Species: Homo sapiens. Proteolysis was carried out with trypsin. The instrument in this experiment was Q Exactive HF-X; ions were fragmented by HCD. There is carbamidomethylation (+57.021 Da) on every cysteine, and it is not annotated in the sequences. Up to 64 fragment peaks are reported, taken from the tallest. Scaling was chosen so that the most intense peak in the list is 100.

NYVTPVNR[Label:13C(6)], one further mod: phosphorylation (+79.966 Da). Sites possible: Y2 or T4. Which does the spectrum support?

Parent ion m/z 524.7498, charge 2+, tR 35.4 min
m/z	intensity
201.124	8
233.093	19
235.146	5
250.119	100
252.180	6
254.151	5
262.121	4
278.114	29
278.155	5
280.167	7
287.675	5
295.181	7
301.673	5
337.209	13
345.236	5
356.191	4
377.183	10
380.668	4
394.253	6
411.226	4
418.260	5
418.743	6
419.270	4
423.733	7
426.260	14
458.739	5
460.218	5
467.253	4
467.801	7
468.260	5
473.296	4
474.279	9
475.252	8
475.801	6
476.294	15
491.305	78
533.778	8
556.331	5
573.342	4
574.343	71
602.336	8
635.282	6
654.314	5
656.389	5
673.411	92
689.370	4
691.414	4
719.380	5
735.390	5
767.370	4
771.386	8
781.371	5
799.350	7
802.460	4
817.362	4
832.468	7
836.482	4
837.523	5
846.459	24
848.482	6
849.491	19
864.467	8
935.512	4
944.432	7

Localization to T4 is in line with b_2 at 278.114, b_3 at 377.183 and y_6 at 771.386; localization to Y2 is not. Site: T4. Peptide: NYVT[Phospho]PVNR[Label:13C(6)].

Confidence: 99%
Peak assignments: 250.119 = a_2, 278.114 = b_2, 278.155 = y_2-NH3, 287.675 = y_5-H3PO4^2, 295.181 = y_2, 337.209 = y_6-H3PO4^2, 377.183 = b_3, 394.253 = y_3, 418.743 = y_7-H3PO4^2, 460.218 = b_4-H3PO4, 473.296 = y_4-H2O, 474.279 = y_4-NH3, 491.305 = y_4, 574.343 = y_5-H3PO4, 654.314 = y_5-H2O, 673.411 = y_6-H3PO4, 771.386 = y_6, 836.482 = y_7-H3PO4